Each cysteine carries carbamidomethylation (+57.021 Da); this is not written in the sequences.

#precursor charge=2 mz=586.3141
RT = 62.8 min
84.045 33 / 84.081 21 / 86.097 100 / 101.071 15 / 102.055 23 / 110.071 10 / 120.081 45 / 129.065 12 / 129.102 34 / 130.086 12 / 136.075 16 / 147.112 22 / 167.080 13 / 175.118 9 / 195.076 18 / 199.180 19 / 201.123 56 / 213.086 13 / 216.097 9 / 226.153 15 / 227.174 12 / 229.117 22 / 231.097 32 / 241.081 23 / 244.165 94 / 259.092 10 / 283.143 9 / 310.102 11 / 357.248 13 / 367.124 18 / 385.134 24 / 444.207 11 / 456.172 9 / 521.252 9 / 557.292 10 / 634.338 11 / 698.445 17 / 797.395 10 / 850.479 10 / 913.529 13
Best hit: EESGALDLLPK
Match probability: 99%
Not ruled out: none
PTMs: none; Chemical formula: C51H86N12O19; Calculated monoisotopic mass: 1170.6132 Da; Error: +0.4 ppm; Bonds covered: 5 of 10; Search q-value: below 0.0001; From protein: Small ribosomal subunit protein uS2c (rps2, G9FIC8); Order taken from the database: S3-A5, L6-L8
Assigned peaks:
mz,ion
86.097,L/I immonium
244.165,y2
201.123,internal LD-CO
129.102,y1-H2O
84.045,E-H2O immonium
231.097,a2
385.134,b4-H2O
102.055,a1
241.081,b2-H2O
229.117,internal LD
147.112,y1
84.081,K-NH3 immonium
199.180,internal LL-CO
698.445,y6
226.153,y2-H2O
101.071,internal GA-CO
913.529,y9
357.248,y3
227.174,internal LL
130.086,y1-NH3
129.065,internal GA
259.092,b2
456.172,b5-H2O
216.097,internal SGA

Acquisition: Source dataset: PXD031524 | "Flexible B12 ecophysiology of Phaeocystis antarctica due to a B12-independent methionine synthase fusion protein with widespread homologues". Taxon: Phaeocystis antarctica. Protein digestion was performed with trypsin. The peptides were measured on Q Exactive.